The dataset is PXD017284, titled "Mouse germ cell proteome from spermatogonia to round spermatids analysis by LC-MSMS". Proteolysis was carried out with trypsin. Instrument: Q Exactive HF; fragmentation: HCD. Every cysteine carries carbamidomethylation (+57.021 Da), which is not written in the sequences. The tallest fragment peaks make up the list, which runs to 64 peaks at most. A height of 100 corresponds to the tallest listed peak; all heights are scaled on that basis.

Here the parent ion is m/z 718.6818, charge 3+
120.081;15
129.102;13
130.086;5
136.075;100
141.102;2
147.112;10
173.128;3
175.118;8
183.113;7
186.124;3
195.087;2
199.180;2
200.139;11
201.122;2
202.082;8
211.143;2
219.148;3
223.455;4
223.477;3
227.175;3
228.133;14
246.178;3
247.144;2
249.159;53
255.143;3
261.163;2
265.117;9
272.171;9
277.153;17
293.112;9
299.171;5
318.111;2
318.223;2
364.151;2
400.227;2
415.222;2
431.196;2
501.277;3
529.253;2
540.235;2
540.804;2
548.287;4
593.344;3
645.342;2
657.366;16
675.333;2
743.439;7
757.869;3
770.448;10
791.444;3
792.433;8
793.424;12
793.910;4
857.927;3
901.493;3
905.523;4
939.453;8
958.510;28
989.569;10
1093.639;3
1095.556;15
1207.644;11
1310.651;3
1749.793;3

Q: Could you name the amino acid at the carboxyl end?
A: Arginine, written R.

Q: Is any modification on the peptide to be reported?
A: No, nothing to report.

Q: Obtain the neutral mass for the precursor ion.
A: Take the m/z, subtract 1.00728, multiply what remains by 3, and you get 2153.024 Da.

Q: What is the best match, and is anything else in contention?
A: YLYEAGFSQHGMIGVTQPR
How sure: almost certain
Alternative assignments: nothing close

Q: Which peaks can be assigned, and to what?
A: y(1) at 175.118 | y(2) at 272.171 | y(3) at 400.227 | y(4) at 501.277 | y(6) at 657.366 | y(7) at 770.448 | y(8) at 901.493 | y(9) at 958.510 | y(10) at 1095.556 | y(10)²⁺ at 548.287 | y(12) at 1310.651 | y(14)²⁺ at 757.869 | y(16)²⁺ at 857.927 | y(17)²⁺ at 939.453 | b(2) at 277.153 | y(2)-NH3 at 255.143 | a(2) at 249.159 | internal VT-CO at 173.128 | internal VT-H2O at 183.113 | internal HG at 195.087 | internal VT at 201.122 | internal YE-CO at 265.117 | internal YE at 293.112 | internal YEA at 364.151 | immonium F at 120.081 | immonium Y at 136.075

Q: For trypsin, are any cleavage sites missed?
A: None.

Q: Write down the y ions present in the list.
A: y1, y2, y3, y4, y6, y7, y8, y9, y10, y12, y14, y16 and y17.

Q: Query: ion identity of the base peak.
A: The peak at m/z 136.075 belongs to immonium Y, i.e. the immonium ion of tyrosine.

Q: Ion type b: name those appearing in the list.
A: b2.